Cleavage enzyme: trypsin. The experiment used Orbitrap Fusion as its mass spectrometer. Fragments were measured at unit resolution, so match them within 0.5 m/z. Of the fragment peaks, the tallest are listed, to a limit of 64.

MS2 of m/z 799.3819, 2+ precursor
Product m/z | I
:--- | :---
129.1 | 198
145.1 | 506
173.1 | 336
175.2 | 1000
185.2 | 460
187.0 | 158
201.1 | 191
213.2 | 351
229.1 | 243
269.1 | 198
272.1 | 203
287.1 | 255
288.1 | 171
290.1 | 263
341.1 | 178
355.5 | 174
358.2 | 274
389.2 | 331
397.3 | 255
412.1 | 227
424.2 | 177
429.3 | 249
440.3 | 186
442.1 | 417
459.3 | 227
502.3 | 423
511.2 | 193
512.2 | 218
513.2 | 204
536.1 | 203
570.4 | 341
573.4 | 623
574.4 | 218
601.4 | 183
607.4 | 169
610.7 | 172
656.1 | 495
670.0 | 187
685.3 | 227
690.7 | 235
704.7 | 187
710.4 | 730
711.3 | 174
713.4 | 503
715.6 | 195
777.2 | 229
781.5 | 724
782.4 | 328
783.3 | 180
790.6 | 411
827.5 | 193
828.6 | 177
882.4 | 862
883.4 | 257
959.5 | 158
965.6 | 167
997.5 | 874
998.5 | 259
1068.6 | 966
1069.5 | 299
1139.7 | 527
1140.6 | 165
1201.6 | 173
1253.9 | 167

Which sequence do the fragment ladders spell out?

Precursor m/z 799.3819, charge 2+, neutral mass 1596.749 Da.

The y series is read from the C-terminus and starts from water plus a proton (19.018):
y1 175.2: +156.2 = R
y2 290.1: +114.9 = D
y3 389.2: +99.1 = V
y4 502.3: +113.1 = L/I
y5 573.4: +71.1 = A
y6 710.4: +137.0 = H
y7 781.5: +71.1 = A
y8 882.4: +100.9 = T
y9 997.5: +115.1 = D
y10 1068.6: +71.1 = A
y11 1139.7: +71.1 = A
Difference between MH+ and the last y ion: 458.1 = a stretch of undetermined residues

Beginning at a proton (1.007), read the b ions from the N-terminus:
b2 173.1: +172.1 = tentatively A + T, or D + G, order unknown
b3 288.1: +115.0 = D
b5 459.3: +171.2 = tentatively G + N, order unknown
b7 601.4: +142.1 = possibly A + A

Together the steps give [gap 172.1]D[gap 171.2]AADTAHALVDR, with each open stretch written as its mass. L = Leu or Ile.

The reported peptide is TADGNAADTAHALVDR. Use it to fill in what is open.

TA accounts for the 172.1 gap (calc. 172.085).
GN accounts for the 171.2 gap (calc. 171.064).
Whole peptide: calculated 1596.749 Da, measured 1596.749.

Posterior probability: 99%
Fragment matches: [(175.2, "y1"), (290.1, "y2"), (389.2, "y3"), (502.3, "y4"), (573.4, "y5"), (710.4, "y6"), (781.5, "y7"), (882.4, "y8"), (997.5, "y9"), (1068.6, "y10"), (1139.7, "y11"), (570.4, "y11(2+)"), (656.1, "y13(2+)"), (713.4, "y14(2+)"), (173.1, "b2"), (288.1, "b3"), (459.3, "b5"), (601.4, "b7"), (272.1, "y2-18"), (512.2, "b6-18"), (145.1, "a2"), (442.1, "b5-17 or y8(2+)"), (790.6, "prec-18(2+)"), (574.4, "y5 iso1"), (711.3, "y6 iso1"), (782.4, "y7 iso1"), (883.4, "y8 iso1"), (998.5, "y9 iso1"), (1069.5, "y10 iso1"), (1140.6, "y11 iso1")]